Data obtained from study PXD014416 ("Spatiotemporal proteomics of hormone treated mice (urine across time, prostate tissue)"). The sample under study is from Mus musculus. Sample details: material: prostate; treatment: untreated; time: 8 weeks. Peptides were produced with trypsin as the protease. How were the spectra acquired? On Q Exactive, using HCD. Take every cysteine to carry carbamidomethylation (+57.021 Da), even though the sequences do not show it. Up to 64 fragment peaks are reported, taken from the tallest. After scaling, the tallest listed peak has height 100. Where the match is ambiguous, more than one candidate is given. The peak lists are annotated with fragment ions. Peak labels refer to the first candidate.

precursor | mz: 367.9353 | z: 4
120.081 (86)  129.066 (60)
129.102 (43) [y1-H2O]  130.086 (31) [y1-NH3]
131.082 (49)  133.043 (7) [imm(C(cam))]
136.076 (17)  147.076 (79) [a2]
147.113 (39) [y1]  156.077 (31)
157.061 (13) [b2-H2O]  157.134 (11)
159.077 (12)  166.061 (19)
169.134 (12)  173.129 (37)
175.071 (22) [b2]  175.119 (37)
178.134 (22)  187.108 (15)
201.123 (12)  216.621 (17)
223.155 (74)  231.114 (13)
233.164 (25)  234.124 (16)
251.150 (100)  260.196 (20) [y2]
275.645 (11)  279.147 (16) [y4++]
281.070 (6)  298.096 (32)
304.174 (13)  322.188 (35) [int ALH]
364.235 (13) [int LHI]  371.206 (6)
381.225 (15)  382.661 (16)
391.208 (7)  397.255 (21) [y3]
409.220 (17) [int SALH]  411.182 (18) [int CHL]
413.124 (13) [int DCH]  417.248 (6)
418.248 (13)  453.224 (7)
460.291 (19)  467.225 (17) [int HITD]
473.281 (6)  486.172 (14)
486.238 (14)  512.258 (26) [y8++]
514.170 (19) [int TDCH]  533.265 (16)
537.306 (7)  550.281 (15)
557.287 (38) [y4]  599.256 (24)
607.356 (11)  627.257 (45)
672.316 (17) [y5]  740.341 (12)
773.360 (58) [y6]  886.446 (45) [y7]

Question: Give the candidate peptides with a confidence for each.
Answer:
1) SSSALHITDCHLK: confident, 99%

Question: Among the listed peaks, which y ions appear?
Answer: y1, y2, y3, y4, y5, y6, y7 and y8.

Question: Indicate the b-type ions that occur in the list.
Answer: b2.

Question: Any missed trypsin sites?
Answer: None present.